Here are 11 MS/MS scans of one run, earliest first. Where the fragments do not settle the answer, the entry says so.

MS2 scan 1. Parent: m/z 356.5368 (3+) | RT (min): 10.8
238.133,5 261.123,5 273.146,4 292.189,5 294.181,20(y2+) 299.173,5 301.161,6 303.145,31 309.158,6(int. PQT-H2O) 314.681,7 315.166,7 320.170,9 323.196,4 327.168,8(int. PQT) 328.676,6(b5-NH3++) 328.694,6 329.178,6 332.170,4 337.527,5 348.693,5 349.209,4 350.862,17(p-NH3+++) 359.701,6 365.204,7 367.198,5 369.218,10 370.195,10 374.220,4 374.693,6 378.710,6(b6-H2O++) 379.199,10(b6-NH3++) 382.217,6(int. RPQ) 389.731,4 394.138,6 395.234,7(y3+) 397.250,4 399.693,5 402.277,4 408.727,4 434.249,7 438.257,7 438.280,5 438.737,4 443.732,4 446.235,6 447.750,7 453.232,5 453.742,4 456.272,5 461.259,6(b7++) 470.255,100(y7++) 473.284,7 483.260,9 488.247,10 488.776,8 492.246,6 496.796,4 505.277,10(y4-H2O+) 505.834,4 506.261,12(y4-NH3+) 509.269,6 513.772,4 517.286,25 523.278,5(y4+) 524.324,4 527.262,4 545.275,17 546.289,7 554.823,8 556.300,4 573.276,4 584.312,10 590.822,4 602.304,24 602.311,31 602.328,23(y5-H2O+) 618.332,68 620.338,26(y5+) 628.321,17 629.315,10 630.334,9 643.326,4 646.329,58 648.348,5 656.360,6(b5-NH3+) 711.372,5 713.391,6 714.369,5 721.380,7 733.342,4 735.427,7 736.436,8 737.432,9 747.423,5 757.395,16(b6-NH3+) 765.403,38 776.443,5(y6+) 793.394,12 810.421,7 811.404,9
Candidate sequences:
- KYRPQTFK, 95%
Molecular formula: C50H78N14O12; Monoisotopic mass: 1066.5924 Da; Precursor error: -3.5 ppm; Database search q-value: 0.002

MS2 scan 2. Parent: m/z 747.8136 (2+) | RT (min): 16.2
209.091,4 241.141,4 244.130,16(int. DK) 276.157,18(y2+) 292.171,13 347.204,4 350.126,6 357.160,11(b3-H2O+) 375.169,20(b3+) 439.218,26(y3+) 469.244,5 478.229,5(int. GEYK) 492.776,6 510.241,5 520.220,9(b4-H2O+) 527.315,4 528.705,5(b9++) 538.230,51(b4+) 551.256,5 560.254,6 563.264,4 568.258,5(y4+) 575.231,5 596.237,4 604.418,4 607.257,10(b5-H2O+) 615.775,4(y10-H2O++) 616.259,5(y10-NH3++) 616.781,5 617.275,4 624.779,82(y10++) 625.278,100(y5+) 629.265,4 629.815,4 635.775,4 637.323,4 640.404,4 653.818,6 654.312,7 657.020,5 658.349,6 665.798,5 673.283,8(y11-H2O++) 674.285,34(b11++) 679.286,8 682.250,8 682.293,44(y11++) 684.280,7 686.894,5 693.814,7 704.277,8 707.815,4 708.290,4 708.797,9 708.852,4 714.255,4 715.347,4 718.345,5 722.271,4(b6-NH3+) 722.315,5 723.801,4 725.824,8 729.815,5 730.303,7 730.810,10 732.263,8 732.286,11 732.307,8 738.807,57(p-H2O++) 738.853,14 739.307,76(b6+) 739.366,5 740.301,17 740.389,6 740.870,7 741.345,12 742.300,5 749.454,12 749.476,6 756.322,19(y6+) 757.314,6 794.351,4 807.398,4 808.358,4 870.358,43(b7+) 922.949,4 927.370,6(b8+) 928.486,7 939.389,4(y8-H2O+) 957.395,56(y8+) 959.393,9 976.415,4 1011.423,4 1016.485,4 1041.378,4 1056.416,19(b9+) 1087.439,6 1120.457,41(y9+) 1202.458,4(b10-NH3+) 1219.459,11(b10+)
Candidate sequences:
- MDKYSNMGEYKE, 99%
Molecular formula: C63H95N15O23S2; Monoisotopic mass: 1493.6167 Da; Precursor error: -2.7 ppm; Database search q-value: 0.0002

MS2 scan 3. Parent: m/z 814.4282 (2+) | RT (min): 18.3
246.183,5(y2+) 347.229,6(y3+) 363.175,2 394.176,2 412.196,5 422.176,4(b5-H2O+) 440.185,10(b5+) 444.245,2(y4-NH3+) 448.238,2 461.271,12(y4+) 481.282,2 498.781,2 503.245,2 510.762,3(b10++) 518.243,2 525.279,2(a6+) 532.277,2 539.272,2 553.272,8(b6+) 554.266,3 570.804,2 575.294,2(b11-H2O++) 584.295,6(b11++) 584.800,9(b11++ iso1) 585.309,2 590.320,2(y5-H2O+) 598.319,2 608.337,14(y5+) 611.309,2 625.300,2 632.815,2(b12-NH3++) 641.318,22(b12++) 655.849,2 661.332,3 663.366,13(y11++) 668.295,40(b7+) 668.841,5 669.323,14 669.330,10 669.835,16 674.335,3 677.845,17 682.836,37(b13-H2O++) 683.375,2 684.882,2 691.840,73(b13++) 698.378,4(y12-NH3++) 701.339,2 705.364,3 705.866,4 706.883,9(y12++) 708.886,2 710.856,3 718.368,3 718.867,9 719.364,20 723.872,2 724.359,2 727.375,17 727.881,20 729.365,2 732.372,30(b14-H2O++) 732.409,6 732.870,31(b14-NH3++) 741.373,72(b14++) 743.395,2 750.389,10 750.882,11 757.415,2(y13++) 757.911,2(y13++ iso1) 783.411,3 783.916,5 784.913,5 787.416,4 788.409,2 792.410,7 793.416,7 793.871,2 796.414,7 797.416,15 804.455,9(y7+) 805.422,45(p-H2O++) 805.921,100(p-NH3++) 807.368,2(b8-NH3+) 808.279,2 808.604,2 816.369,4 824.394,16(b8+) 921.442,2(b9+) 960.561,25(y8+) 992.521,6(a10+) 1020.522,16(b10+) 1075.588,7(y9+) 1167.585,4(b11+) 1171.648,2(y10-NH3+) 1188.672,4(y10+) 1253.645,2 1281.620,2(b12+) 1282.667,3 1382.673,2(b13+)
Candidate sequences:
- GGTSHLDRPVFNTVK, 90%
Molecular formula: C71H114N22O22; Monoisotopic mass: 1626.8478 Da; Precursor error: -3.7 ppm

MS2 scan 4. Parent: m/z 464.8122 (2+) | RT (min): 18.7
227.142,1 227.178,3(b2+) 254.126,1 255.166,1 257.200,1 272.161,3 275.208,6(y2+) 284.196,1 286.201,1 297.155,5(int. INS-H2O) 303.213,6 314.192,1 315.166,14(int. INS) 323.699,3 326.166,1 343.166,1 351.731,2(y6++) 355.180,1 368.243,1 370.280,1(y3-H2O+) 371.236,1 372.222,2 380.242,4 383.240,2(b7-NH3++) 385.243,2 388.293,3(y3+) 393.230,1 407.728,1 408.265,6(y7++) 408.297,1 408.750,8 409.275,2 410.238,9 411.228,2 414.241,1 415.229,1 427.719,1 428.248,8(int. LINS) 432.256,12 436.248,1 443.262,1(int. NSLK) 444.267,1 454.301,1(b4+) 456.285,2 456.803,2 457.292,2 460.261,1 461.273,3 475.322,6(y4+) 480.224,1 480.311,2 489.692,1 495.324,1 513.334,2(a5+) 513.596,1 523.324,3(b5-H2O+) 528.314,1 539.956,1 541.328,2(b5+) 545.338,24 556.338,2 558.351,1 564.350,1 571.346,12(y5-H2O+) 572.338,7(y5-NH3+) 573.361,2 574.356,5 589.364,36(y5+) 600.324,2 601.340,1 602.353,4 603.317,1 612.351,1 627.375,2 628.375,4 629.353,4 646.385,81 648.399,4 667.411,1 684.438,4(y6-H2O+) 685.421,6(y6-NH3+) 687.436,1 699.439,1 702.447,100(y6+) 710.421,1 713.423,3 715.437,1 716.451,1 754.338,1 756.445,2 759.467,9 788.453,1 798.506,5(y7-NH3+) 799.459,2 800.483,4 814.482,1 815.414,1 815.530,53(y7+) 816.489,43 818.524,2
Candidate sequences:
- ILINSLKK, 90%
Molecular formula: C43H81N11O11; Monoisotopic mass: 927.6117 Da; Precursor error: -2.0 ppm; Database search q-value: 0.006

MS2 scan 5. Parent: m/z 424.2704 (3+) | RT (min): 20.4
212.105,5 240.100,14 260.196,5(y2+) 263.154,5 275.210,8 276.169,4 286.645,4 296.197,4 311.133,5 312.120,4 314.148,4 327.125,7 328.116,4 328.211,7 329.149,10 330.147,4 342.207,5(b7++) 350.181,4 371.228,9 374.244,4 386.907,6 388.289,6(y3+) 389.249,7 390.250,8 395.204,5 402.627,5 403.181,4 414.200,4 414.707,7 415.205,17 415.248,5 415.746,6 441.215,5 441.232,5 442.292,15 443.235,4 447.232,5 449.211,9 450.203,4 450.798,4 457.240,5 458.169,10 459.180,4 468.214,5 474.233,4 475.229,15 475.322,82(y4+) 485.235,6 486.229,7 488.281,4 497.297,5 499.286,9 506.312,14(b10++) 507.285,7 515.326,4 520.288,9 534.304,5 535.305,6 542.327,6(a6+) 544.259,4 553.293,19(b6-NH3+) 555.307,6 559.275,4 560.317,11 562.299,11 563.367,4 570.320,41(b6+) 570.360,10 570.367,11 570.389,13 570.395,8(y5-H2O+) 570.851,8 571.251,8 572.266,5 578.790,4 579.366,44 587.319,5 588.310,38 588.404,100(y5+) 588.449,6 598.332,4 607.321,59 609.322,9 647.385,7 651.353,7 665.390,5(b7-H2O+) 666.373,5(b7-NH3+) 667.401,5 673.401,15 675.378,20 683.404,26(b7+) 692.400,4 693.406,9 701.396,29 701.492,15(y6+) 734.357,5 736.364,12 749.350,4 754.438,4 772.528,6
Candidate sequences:
- EGGVVKLISKIK, 35%

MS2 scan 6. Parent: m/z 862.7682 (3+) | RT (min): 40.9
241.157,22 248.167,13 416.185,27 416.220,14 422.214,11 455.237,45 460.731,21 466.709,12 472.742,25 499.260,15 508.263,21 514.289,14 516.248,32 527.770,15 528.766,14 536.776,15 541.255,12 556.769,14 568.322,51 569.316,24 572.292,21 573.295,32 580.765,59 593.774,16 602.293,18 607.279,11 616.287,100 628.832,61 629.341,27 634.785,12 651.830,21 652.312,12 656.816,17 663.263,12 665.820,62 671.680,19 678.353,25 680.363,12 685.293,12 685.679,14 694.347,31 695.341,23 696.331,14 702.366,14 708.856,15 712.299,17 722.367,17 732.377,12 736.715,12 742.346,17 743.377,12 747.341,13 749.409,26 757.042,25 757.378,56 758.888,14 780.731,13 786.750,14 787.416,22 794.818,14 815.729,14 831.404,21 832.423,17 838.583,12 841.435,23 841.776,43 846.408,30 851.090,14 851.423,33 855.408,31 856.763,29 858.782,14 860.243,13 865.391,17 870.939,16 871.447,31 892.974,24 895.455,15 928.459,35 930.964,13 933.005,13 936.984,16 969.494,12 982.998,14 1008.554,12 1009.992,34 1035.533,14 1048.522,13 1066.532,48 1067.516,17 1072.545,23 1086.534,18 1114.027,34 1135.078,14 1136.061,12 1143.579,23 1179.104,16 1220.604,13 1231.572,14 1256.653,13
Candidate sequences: none found

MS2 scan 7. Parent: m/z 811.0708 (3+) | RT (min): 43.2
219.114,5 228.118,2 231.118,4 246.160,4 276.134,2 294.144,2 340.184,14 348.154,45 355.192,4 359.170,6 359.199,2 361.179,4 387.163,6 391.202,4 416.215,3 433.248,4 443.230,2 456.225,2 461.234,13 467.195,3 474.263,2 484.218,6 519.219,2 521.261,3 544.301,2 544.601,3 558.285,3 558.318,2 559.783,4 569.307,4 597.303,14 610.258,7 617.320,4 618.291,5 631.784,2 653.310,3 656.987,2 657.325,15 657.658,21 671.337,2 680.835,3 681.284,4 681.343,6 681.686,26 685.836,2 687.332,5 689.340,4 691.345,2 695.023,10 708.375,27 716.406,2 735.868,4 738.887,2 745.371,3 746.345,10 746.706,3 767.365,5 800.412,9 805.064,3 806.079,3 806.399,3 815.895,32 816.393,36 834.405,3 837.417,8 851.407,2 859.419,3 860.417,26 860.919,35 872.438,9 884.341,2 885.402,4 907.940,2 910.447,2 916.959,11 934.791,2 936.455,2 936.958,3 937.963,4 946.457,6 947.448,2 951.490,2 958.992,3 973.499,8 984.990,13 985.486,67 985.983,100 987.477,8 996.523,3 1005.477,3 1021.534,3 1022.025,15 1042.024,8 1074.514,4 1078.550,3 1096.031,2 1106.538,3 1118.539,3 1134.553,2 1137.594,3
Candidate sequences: not identified

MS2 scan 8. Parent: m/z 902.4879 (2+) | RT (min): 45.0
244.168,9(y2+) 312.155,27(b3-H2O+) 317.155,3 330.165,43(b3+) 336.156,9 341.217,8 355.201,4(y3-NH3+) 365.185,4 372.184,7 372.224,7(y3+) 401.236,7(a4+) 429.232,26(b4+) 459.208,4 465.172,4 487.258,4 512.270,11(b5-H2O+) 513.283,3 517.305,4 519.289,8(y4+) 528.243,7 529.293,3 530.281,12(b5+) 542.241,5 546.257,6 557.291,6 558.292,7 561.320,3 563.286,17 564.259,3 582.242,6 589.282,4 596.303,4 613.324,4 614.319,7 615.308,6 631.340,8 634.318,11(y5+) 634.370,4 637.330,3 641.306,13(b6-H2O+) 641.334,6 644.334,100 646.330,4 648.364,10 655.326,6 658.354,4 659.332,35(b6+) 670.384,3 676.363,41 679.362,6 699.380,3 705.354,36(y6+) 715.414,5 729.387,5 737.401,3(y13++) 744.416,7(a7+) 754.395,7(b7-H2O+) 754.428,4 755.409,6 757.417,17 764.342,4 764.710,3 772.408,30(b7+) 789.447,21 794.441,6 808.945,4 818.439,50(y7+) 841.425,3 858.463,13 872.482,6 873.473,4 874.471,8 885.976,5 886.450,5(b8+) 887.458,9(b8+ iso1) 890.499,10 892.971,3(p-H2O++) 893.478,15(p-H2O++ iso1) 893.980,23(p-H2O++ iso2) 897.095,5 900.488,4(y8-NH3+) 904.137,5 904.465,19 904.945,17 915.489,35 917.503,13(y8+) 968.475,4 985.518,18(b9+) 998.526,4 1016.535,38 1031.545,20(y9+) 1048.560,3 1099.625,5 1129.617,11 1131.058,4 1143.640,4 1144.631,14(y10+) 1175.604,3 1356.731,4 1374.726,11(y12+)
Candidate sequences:
- DTLVTELNVLADFQPK as its M+1 isotope, 90%
Molecular formula: C81H131N19O27; Monoisotopic mass: 1801.9462 Da

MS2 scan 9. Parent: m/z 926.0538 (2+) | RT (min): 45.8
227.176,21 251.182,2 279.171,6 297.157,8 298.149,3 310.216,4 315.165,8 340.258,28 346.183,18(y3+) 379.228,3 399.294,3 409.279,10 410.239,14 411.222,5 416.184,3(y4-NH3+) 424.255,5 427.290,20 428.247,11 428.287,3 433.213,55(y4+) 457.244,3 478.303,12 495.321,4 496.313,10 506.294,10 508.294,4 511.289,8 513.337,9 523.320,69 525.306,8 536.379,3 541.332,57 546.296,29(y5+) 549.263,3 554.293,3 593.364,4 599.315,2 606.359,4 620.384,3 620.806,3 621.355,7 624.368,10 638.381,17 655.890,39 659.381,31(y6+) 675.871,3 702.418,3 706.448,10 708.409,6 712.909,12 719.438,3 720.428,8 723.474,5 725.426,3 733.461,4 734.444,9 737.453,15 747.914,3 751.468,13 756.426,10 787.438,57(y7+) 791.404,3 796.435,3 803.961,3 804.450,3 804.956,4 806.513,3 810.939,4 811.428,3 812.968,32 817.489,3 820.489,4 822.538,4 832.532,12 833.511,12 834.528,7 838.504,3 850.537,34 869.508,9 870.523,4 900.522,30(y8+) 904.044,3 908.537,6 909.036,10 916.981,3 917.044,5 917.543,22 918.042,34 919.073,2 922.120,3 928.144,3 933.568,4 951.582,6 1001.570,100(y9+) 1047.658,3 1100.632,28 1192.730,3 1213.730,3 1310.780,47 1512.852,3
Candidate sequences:
- IAINNPLITLQLLSGNR as its M+1 isotope, 30%
- FVKLIDREILHALAGR, 5%

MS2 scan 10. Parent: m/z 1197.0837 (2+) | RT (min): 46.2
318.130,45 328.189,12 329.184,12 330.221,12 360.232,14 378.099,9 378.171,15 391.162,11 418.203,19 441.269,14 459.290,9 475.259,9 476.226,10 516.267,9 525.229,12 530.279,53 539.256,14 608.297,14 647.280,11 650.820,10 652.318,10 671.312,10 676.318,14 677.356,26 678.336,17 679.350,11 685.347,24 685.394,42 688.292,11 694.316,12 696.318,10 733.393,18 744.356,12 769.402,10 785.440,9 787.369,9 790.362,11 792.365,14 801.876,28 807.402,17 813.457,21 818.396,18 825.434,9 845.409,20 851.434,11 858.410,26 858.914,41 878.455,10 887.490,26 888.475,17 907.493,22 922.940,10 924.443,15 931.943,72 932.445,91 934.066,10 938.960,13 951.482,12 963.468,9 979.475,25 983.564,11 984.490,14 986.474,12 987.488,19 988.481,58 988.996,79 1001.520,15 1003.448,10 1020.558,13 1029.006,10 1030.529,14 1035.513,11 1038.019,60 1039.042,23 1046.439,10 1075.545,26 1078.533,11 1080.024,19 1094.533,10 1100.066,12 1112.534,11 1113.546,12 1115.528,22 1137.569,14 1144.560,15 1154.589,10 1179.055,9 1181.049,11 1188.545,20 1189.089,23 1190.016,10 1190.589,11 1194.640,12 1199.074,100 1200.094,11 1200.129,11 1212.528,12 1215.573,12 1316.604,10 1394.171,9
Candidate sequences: not identified

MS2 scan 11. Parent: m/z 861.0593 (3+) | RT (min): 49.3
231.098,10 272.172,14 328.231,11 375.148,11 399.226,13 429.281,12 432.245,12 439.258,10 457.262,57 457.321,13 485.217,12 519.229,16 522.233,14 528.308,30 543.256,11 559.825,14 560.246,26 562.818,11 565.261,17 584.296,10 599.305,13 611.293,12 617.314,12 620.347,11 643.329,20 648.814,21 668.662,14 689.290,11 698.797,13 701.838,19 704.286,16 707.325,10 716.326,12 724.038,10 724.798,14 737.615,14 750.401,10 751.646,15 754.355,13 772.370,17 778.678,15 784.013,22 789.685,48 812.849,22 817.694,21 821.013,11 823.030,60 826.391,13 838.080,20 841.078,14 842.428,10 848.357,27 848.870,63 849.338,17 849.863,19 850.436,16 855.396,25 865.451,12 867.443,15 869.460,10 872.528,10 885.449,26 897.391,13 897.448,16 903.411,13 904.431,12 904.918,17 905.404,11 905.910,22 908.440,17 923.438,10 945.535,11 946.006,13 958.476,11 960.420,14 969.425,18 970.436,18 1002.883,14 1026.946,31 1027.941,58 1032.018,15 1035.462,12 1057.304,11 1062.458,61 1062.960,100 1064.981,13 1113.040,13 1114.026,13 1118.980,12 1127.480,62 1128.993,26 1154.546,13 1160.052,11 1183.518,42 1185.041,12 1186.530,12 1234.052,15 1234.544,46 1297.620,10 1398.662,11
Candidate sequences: unknown

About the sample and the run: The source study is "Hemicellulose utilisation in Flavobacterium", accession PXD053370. Organism: Flavobacterium sp. F52. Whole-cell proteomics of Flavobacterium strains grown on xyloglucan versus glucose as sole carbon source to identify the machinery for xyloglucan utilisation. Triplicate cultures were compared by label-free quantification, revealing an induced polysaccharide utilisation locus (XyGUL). Recorded for this sample: material: whole cells; medium: minimal A medium with glucose. Digest: trypsin. The mass spectrometer used for acquisition was Orbitrap Fusion.